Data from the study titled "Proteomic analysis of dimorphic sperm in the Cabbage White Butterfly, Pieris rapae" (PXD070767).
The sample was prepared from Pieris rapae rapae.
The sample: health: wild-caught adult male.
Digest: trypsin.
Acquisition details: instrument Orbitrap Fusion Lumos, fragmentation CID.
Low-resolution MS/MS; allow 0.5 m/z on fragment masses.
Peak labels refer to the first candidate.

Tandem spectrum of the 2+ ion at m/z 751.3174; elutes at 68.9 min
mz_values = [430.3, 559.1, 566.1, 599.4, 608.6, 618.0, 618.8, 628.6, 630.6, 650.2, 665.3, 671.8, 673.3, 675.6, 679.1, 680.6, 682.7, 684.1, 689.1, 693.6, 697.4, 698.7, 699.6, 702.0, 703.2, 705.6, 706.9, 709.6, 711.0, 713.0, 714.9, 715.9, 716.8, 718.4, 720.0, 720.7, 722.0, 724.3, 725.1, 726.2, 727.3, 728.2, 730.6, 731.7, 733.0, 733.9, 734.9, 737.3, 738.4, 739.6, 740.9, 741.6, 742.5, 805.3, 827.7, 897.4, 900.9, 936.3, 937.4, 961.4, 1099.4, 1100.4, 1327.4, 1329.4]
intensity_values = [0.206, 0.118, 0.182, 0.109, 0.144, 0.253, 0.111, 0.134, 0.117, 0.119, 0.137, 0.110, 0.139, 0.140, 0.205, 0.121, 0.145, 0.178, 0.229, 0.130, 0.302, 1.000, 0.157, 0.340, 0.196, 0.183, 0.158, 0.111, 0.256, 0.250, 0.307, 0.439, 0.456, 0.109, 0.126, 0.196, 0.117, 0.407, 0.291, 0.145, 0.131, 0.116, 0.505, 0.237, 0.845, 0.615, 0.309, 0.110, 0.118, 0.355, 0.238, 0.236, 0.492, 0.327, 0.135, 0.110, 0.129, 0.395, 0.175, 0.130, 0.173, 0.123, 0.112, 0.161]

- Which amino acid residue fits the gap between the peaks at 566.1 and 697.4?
  Delta = 131.3; match: methionine (M) (residue mass 131.0).

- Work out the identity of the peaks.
  430.3  y4
559.1  y5 +E
805.3  y7 +DM
936.3  y8 +M
1099.4  y9 +Y
1329.4  y11 +DD
665.3  y11²⁺
566.1  b5
697.4  b6 +M
1327.4  b12
673.3  y6-NH3
742.5  parent-H2O²⁺
937.4  y8+i
1100.4  y9+i

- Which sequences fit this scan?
  1. TADDYMDMEGVVR | very high, 99%

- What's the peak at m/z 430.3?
  m/z 430.3, ion y4, the last 4 residues (GVVR), charge 1+.

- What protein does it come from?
  Chemosensory protein (A0A220K8M0), residues 45 to 57 (not unique: other genes encoding it, 2).

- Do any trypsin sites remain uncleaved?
  No.